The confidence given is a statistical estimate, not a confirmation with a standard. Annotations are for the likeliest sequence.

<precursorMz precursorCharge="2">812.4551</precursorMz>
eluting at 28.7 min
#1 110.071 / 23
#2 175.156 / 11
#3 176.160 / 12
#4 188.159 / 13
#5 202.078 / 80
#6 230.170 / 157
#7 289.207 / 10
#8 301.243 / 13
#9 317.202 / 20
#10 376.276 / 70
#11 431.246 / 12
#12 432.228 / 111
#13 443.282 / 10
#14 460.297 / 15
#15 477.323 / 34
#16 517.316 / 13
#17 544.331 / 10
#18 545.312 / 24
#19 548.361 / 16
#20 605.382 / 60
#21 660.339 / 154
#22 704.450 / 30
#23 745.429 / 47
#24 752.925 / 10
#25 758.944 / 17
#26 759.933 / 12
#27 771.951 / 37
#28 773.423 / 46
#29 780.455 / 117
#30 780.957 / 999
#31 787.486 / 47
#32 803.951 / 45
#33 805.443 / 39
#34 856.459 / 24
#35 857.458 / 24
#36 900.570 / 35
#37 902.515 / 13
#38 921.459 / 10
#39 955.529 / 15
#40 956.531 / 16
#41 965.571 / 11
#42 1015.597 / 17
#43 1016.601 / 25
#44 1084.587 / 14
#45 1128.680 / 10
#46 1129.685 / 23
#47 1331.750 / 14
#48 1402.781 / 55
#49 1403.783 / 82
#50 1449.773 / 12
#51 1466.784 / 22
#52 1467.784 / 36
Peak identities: 230.170 tag ion; 289.207 a1; 317.202 b1; 376.276 y1; 432.228 b2; 460.297 y2-NH3; 477.323 y2; 517.316 a3; 545.312 b3; 548.361 y3; 605.382 y4; 660.339 b4; 704.450 y5; 745.429 a5; 773.423 b5; 780.455 precursor-CH4SO++; 787.486 y6-CH4SO; 856.459 b6-CH4SO; 857.458 b6-CH4SO iso1; 900.570 y7-CH4SO; 955.529 b7-CH4SO; 956.531 b7-CH4SO iso1; 1015.597 y8-CH4SO; 1128.680 y9-CH4SO
Peptide: [+229.1629]-SDIDIM[+15.9949]VGATK[+229.1629], 60% / [+229.1629]-SDLDIM[+15.9949]VGATK[+229.1629], 35%

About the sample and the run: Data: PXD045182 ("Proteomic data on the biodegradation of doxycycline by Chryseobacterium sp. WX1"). The sample derives from Chryseobacterium sp. P567. The proteins were cleaved with trypsin. Acquisition details: instrument Orbitrap Exploris 480, fragmentation HCD.